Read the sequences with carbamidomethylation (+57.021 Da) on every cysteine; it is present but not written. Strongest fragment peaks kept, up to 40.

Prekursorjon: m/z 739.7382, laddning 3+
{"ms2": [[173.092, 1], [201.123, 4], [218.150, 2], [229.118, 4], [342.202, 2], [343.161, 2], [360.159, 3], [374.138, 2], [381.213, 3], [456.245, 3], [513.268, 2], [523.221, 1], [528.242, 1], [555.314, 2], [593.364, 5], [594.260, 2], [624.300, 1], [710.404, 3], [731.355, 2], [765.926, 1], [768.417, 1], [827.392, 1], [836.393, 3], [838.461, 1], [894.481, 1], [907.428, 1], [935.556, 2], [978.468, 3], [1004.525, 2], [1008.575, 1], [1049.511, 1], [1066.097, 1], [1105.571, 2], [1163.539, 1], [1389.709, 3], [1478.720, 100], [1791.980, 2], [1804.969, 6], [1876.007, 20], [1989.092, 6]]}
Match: DLLAEQQPHHLATAVPLTPR[+10.0083]
Assignment confidence: 0.90
Molecular formula: C92[13C]6H159N25[15N]4O29
Calculated mass: 2216.1941 Da
Share of listed intensity explained: 27%
Cleavages seen: 7 of 19
Source protein: Endonuclease/exonuclease/phosphatase family domain-containing protein 1 (EEPD1, Q7L9B9)
Residues: 117-136
Taxon: Homo sapiens
Neutral mass: 2216.193 Da
Assigned peaks: 201.123 a(2); 229.118 b(2); 342.202 b(3); 593.364 y(5); 710.404 y(13)^2; 765.926 y(14)-17^2; 838.461 y(15)^2; 894.481 y(16)-17^2; 935.556 y(9); 1804.969 y(16); 1876.007 y(17); 1989.092 y(18)

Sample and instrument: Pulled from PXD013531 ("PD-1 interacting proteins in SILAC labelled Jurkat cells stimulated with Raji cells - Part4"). Organism of origin: Homo sapiens. Sample details: strain: Jurkat T cells with heavy-labelled Raji B cells; material: PD-1-OST affinity-purified complexes from cell lysate; extract: Strep-Tactin affinity purification. The sample was digested using trypsin. Data were collected on Orbitrap Fusion Lumos. These are deconvoluted peaks, so an ion of higher charge, the precursor included, can appear at its 1+ m/z.